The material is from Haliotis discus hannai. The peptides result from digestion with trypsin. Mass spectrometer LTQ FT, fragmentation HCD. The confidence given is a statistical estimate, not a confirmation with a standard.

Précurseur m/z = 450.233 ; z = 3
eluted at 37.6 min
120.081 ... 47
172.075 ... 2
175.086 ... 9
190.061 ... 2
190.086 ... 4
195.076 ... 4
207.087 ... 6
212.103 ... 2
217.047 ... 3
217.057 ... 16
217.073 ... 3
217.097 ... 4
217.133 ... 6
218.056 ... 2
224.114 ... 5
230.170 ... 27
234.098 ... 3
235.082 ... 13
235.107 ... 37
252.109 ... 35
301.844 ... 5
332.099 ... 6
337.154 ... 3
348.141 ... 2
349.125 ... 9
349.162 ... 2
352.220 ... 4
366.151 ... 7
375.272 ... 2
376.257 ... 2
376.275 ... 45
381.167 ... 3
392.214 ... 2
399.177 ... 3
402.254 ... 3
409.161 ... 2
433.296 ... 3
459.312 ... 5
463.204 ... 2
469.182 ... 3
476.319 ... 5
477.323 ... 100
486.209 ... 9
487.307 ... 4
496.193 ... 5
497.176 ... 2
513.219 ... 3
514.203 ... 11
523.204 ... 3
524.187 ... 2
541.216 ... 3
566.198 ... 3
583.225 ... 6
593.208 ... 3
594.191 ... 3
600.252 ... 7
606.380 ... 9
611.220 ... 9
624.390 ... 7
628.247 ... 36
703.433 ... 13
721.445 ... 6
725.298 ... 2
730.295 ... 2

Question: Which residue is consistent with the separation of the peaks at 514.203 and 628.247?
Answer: Subtraction gives 114.044, which matches the residue mass of asparagine (N) (114.043).

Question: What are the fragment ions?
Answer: 376.275 y1 | 477.323 y2 | 624.390 y3 | 721.445 y4 | 514.203 b4 | 628.247 b5 | 725.298 b6 | 459.312 y2-H2O | 606.380 y3-H2O | 703.433 y4-H2O | 352.220 y4-H2O++ | 496.193 b4-H2O | 497.176 b4-NH3 | 611.220 b5-NH3 | 235.107 a2 | 486.209 a4 | 600.252 a5 | 212.103 internal NP | 224.114 internal NH-CO | 252.109 internal NH | 349.162 internal HNP | 366.151 internal NHN | 399.177 internal FNH | 463.204 internal NHNP | 513.219 internal FNHN | 120.081 Imm-F | 230.170 cleaved tag

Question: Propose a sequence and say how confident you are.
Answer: DFNHNPFTK(tmt)
Probability: 99%